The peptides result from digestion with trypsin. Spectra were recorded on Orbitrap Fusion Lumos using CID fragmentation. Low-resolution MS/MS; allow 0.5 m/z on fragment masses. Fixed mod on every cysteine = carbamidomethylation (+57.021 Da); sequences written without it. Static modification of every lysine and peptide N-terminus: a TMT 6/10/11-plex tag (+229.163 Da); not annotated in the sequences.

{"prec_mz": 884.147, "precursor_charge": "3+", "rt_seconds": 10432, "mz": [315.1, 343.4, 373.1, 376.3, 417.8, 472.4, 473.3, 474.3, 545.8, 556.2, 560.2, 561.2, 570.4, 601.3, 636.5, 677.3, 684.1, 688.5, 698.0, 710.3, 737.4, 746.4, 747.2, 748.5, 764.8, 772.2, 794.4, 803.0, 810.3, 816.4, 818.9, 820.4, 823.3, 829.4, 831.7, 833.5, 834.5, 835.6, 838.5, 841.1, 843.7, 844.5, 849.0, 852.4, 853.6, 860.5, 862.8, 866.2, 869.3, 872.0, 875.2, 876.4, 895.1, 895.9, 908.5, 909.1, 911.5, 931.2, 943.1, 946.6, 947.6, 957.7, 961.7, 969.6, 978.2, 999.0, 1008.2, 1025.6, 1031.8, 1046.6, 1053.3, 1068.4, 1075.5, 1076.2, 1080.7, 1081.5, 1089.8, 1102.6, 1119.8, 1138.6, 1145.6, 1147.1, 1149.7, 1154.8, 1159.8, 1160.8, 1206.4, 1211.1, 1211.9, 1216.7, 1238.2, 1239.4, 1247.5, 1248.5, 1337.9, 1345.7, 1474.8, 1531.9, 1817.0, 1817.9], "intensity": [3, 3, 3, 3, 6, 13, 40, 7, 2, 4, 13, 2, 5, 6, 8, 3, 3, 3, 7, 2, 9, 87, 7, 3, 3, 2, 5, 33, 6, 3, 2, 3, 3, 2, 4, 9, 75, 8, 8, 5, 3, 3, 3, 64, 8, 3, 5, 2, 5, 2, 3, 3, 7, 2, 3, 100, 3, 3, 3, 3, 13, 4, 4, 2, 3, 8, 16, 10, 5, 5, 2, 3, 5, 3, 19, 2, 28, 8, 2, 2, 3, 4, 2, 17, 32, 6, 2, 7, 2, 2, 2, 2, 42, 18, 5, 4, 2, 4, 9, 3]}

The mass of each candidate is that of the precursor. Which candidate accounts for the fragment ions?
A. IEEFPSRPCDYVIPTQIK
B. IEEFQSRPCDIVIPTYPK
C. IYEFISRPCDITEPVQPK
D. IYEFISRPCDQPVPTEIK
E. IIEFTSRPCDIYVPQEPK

Select B (IEEFQSRPCDIVIPTYPK). The counts of b and y ions that match are 10 for A, 30 for B, 14 for C, 11 for D and 12 for E.

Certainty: secure
Interpreted peaks: b1+ (343.4), y1+ (376.3), y5++ (417.8), b2+ (472.4), y2+ (473.3), b7++ (560.2), b3+ (601.3), y3+ (636.5), y4+ (737.4), b10++ (746.4), b4+ (748.5), b11++ (803.0), y5+ (834.5), y5+ iso1 (835.6), b12++ (852.4), b5+ (876.4), b13++ (909.1), y6+ (947.6), b15-H2O++ (999.0), b15++ (1008.2), y15++ (1025.6), y7+ (1046.6), b16-H2O++ (1080.7), b16++ (1089.8), b7-NH3+ (1102.6), b7+ (1119.8), y17++ (1154.8), y8+ (1159.8), y8+ iso1 (1160.8), b8+ (1216.7), y11+ (1531.9), b13+ (1817.0), b13+ iso1 (1817.9)